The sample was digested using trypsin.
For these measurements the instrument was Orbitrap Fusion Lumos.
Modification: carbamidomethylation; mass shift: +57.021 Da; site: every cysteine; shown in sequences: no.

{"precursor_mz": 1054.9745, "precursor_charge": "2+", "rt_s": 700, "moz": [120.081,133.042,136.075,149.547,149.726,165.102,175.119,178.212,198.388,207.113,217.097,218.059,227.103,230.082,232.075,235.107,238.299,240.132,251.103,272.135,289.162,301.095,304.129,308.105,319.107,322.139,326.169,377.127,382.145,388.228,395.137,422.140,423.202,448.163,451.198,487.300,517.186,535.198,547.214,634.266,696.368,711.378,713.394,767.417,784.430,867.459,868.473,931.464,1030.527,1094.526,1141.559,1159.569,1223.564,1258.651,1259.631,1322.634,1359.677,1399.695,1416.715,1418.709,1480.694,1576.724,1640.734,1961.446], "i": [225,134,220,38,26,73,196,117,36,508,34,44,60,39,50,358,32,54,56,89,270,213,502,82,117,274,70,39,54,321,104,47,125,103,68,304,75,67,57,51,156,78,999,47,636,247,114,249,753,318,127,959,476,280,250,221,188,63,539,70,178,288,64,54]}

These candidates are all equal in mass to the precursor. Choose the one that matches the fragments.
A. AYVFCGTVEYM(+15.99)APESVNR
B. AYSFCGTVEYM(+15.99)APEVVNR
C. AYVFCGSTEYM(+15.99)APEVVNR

Option B, AYSFCGTVEYM(+15.99)APEVVNR.

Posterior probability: 99%
Peak annotations: 120.081 -> F immonium, 133.042 -> C(cam) immonium, 136.075 -> Y immonium, 175.119 -> y(1), 207.113 -> a(2), 217.097 -> b(2)-H2O, 218.059 -> int CG, 227.103 -> int PE, 235.107 -> b(2), 251.103 -> int YS, 272.135 -> y(2)-NH3, 289.162 -> y(2), 301.095 -> int CGT-H2O, 304.129 -> b(3)-H2O, 308.105 -> int FC, 319.107 -> int CGT, 322.139 -> b(3), 326.169 -> int PEV, 377.127 -> int SFC-H2O, 388.228 -> y(3), 395.137 -> int SFC, 451.198 -> b(4)-H2O, 487.300 -> y(4), 696.368 -> y(6)-NH3, 713.394 -> y(6), 784.430 -> y(7), 931.464 -> y(8), 1030.527 -> y(9)-CH4SO, 1094.526 -> y(9), 1159.569 -> y(10)-CH4SO, 1223.564 -> y(10), 1322.634 -> y(11), 1359.677 -> y(12)-CH4SO, 1416.715 -> y(13)-CH4SO, 1480.694 -> y(13), 1640.734 -> y(14)